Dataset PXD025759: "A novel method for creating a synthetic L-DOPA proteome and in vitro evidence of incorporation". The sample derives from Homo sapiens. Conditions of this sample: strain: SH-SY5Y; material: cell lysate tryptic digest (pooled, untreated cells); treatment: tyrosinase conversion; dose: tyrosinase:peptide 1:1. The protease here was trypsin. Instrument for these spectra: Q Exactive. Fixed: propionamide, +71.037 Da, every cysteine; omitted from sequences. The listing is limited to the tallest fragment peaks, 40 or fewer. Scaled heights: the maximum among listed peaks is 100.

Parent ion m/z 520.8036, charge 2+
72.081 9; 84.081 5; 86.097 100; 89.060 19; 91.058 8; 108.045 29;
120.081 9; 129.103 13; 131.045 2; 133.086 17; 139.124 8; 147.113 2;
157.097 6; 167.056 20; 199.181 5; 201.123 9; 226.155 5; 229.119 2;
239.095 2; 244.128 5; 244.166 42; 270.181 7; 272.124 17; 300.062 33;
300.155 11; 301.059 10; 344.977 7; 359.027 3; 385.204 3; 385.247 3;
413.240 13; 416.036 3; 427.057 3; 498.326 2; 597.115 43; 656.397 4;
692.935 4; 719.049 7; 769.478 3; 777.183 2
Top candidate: [Carbamyl]-DILADLIPK
Match confidence: 85%
Not ruled out: something else, probability 15%
Molecular formula: C47H81N11O15; Precursor mass error: +1.2 ppm; Share of listed intensity explained: 46%; Cleavages seen: 4 of 8; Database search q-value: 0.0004; From protein: Citrate synthase, mitochondrial (CS, O75390); Position in protein: 35-43; Species: Homo sapiens; Precursor neutral mass: 1039.593 Da; Order taken from the database: D1-I2, A4-I7
Interpreted peaks: 147.113 = y1 +K | 244.166 = y2 +P | 656.397 = y6 | 769.478 = y7 +L | 385.247 = y7(2+) | 272.124 = b2 +[Carbamyl]-DI | 385.204 = b3 +L | 129.103 = y1-H2O | 226.155 = y2-H2O | 131.045 = a1 | 244.128 = a2 | 300.155 = internal-LAD | 413.240 = internal-ILAD | 84.081 = immonium K-NH3 | 86.097 = immonium L/I